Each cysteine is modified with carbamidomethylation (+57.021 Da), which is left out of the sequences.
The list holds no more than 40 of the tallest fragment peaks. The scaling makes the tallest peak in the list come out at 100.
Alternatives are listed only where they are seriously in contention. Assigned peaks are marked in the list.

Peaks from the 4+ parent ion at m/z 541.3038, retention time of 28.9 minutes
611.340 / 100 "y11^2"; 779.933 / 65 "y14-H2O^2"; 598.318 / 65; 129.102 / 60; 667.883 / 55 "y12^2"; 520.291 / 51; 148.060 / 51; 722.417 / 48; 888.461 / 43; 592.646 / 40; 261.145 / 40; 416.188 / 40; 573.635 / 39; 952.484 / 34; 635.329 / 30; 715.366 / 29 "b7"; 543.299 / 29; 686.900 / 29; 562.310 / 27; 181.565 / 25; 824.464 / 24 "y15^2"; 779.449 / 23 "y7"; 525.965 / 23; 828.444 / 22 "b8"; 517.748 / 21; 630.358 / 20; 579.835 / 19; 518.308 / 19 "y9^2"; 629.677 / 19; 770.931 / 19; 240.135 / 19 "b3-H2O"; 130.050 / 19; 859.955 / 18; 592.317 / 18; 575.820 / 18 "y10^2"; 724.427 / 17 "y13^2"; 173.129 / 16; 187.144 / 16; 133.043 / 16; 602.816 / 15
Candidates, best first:
* GTVEKAEIIADKQSGKKRGF (90%)
Calculated monoisotopic mass: 2161.1855 Da
Precursor error: +0.3 ppm
Intensity explained: 31%
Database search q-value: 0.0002
Protein match: Heterogeneous nuclear ribonucleoprotein A0 (HNRNPA0, Q13151)
Protein positions: 122-141
Measured neutral mass: 2161.186 Da
Stretches of unproven order: G1-K5, A6-E7, K12-Q13, S14-F20

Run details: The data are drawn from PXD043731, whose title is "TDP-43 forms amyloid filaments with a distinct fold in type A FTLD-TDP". The sample derives from Homo sapiens. The protease here was chymotrypsin. Mass spectrometer Orbitrap Eclipse, fragmentation HCD.